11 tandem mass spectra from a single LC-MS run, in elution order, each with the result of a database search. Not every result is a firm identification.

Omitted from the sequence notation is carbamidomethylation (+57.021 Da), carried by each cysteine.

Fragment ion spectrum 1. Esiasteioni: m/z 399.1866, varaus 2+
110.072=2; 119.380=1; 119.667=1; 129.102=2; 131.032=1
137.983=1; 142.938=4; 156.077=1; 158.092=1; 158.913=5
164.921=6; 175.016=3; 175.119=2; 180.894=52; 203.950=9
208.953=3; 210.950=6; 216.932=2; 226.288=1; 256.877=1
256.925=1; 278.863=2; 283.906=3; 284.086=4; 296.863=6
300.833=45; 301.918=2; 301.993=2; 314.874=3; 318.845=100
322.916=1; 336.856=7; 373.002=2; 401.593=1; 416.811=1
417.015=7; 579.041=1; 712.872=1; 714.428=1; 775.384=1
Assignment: not identified

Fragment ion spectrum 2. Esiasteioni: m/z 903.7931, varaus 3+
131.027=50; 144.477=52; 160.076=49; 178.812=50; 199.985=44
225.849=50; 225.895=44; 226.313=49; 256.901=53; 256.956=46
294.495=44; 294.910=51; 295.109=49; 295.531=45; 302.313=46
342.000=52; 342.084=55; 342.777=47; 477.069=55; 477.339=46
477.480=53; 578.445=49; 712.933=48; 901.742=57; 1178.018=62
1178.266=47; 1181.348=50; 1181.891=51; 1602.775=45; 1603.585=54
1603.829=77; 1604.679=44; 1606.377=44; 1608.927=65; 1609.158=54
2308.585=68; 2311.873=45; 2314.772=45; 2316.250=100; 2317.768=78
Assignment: none found

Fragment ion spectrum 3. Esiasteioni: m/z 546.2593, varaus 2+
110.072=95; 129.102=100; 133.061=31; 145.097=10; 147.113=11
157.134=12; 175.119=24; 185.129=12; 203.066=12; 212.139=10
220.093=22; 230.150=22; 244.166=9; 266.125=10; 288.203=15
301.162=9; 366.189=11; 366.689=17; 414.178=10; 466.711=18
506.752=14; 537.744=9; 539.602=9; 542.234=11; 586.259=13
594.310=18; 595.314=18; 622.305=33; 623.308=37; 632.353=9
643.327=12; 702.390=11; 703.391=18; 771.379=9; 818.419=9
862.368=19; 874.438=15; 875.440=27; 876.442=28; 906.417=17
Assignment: unidentified

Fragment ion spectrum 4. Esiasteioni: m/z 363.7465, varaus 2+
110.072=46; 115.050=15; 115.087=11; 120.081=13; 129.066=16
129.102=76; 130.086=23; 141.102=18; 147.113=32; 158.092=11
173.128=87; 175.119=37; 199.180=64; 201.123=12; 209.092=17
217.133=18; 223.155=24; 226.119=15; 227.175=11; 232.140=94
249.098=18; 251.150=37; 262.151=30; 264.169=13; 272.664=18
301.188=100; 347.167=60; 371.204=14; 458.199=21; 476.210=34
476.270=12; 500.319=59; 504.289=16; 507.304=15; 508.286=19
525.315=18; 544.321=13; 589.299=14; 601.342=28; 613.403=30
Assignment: IIAKPGK
Probability correct: 0.75
Fragment ions:
y1-H2O 129.102
y1-NH3 130.086
y1 147.113
a2 199.180
b2 227.175
y3 301.188
y5 500.319
y6 613.403

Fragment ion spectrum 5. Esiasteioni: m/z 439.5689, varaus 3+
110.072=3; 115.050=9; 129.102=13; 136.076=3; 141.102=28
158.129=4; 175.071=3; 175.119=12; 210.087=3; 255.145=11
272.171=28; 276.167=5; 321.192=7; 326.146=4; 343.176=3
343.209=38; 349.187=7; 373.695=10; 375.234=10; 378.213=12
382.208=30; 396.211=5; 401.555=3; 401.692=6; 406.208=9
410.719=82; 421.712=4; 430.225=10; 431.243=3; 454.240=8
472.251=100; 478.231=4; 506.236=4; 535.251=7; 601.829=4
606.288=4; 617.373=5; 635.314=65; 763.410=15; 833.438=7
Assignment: unknown

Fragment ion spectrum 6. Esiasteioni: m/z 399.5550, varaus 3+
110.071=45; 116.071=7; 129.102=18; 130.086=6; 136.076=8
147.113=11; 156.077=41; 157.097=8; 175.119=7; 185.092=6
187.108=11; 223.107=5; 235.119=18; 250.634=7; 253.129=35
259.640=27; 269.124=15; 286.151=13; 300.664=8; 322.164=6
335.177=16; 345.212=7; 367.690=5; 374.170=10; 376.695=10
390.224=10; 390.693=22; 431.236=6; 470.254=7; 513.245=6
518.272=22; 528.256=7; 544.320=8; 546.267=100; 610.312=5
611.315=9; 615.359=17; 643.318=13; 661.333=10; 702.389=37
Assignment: TRPIEDRPGR
Probability correct: 0.55
Fragment ions:
y1 175.119
y5++ 300.664
y8++ 470.254

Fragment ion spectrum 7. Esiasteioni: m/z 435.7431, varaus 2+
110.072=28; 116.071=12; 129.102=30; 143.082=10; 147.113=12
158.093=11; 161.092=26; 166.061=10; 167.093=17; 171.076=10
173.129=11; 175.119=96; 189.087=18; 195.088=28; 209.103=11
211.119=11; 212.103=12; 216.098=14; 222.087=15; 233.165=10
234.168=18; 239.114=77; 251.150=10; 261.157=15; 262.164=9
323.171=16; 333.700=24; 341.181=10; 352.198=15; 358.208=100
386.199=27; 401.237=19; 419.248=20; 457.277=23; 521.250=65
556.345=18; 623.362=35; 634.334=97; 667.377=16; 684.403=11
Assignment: no reliable match

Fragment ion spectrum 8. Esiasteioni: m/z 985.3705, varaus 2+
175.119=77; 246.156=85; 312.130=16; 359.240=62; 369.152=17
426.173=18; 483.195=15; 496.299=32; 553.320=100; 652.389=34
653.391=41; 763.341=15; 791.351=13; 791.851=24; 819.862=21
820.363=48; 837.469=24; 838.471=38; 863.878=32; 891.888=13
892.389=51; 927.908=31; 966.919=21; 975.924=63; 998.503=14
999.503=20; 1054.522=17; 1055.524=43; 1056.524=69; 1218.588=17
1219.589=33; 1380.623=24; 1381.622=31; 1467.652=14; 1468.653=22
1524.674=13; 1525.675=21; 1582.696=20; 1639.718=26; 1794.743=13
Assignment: no reliable match

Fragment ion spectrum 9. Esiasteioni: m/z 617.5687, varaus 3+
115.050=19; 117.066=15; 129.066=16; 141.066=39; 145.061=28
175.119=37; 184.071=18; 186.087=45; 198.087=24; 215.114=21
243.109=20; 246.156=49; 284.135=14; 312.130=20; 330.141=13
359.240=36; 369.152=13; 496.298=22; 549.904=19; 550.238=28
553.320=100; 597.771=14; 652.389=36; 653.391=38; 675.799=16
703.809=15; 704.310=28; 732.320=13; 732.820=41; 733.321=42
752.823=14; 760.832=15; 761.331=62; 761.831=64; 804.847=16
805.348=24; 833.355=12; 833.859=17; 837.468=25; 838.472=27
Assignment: none found

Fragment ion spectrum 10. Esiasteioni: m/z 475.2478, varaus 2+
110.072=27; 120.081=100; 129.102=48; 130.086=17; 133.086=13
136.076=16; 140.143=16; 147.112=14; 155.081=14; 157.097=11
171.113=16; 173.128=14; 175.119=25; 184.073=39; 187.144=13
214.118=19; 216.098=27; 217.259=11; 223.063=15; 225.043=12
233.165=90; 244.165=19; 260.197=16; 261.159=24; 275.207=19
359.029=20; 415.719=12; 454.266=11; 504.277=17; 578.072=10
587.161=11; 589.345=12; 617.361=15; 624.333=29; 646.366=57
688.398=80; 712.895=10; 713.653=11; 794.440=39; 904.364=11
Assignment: none found

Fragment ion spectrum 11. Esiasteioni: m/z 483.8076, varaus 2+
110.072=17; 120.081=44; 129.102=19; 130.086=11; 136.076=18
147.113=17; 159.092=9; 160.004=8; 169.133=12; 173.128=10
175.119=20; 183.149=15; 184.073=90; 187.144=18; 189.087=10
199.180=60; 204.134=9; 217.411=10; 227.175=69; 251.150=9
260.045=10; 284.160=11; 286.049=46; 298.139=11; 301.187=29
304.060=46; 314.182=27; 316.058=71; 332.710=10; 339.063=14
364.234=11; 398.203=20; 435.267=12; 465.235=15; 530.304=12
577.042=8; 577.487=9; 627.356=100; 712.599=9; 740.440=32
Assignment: LLLPNIQR
Probability correct: 0.70
Fragment ions:
y1 175.119
a2 199.180
b2 227.175
y5++ 314.182
y4 530.304
y5 627.356
y6 740.440

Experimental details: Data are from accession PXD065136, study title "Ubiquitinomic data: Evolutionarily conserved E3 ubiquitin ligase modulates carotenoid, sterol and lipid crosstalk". Organism(s): Phaffia rhodozyma. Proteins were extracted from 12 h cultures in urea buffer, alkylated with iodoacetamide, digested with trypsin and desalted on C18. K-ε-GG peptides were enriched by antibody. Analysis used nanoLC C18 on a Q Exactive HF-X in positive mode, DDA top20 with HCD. The sample: strain: CBS 6938; material: cells; time: 12 h culture; extract: K-ε-GG ubiquitin remnant peptide enrichment. Protease used: trypsin. How were the spectra acquired? On Q Exactive HF-X, using HCD.